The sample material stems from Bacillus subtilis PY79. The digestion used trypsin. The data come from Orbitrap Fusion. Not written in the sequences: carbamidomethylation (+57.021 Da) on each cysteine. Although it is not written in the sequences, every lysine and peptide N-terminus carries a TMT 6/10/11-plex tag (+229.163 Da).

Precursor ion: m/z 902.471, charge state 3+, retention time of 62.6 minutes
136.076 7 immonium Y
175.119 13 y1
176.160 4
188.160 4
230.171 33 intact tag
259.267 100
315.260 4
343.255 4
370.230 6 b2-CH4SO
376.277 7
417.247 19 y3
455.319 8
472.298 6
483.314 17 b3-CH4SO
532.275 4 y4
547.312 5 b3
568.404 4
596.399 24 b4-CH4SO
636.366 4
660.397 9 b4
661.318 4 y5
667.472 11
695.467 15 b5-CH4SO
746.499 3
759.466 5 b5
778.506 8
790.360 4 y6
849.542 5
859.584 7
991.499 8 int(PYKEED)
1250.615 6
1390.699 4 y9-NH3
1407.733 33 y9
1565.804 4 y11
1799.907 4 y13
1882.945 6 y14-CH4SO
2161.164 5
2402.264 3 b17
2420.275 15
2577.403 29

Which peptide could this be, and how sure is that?
M[Oxidation]GLLVM[Oxidation]AYGTPYKEEDIER
How sure: 0.99

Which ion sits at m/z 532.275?
Peak m/z 532.275 -> y4: the last 4 residues (DIER), charge 1+.